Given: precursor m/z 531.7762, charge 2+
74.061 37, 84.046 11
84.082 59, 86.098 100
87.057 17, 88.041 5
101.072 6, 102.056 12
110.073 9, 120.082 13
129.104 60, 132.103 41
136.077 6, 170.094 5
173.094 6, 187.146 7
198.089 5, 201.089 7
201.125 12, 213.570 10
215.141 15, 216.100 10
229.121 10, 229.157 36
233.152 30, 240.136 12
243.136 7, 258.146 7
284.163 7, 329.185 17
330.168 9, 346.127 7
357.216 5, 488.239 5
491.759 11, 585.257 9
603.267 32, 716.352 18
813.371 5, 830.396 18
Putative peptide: KETEDINTL
Certainty: 99%
Competing matches: none close
Mods: none; Theoretical neutral mass: 1061.5241 Da; Intensity explained: 72%; Bonds covered: 6 of 8; Source protein: General transcription factor II-I repeat domain-containing protein 1 (GTF2IRD1, Q9UHL9); Position in protein: 343-351; Observed mass: 1061.538 Da; Residues the ladder does not order: K1-E2, T3-E4
Assigned peaks:
74.061,immonium T
84.046,immonium E-H2O
84.082,immonium K-NH3
86.098,immonium L/I
87.057,immonium N
88.041,immonium D
102.056,immonium E
132.103,y1
198.089,int. NT-H2O
201.125,int. DI-CO
215.141,y2-H2O
216.100,int. NT
229.121,int. DI
233.152,y2
240.136,b2-H2O
258.146,b2
329.185,y3-H2O
330.168,y3-NH3
346.127,int. TED
488.239,b4
585.257,b5-H2O
603.267,b5
716.352,b6
813.371,b7-NH3
830.396,b7

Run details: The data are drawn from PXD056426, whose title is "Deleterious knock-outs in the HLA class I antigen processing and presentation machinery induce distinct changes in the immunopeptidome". Sample species: Homo sapiens. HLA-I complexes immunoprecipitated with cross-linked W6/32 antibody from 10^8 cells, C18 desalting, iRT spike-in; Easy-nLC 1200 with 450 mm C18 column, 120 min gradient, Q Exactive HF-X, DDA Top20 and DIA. The sample: strain: HAP1; material: cultured cells; extract: HLA class I immunopeptides (W6/32 immunoprecipitation). The peptides under study were measured in the absence of a protease digestion step. Spectra were acquired by HCD fragmentation.